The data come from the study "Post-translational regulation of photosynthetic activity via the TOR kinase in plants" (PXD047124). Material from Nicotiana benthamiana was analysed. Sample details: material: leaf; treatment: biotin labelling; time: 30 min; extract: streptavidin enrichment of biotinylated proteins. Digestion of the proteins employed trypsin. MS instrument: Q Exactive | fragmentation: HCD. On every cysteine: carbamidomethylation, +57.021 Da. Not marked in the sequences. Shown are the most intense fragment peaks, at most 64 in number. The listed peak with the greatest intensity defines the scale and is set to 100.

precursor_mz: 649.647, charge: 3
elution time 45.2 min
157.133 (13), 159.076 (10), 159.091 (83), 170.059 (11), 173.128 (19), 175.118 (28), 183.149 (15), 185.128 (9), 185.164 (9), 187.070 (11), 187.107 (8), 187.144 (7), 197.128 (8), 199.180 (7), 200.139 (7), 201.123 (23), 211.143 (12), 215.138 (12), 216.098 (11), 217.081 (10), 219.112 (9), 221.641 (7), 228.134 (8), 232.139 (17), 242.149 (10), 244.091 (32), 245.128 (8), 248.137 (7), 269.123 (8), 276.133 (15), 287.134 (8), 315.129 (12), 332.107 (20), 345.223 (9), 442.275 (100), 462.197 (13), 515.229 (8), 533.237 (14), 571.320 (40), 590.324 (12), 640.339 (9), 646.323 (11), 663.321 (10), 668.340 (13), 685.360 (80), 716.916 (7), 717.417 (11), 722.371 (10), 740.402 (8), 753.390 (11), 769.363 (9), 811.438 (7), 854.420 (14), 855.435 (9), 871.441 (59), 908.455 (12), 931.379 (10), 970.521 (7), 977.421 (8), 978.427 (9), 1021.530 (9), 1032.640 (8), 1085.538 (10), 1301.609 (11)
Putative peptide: ADGAFAISEDVWNEPLGR (prob. 99%)
Modified residues: none
Formula: C86H127N23O29
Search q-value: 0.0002
Peak assignments:
175.118 y_1
232.139 y_2
345.223 y_3
442.275 y_4
221.641 y_4^2
571.320 y_5
685.360 y_6
871.441 y_7
970.521 y_8
1085.538 y_9
1301.609 y_11
187.070 b_2
244.091 b_3
315.129 b_4
462.197 b_5
533.237 b_6
646.323 b_7
977.421 b_10
668.340 y_6-NH3
854.420 y_7-NH3
515.229 b_6-H2O
159.076 a_2
216.098 a_3
287.134 a_4
157.133 int(AI-CO)
173.128 int(IS-CO)
183.149 int(PL-CO)
185.128 int(AI)
201.123 int(IS)
211.143 int(PL)
217.081 int(SE)
219.112 int(AF)
276.133 int(GAF)
332.107 int(SED)
159.091 imm W
978.427 b_10 13C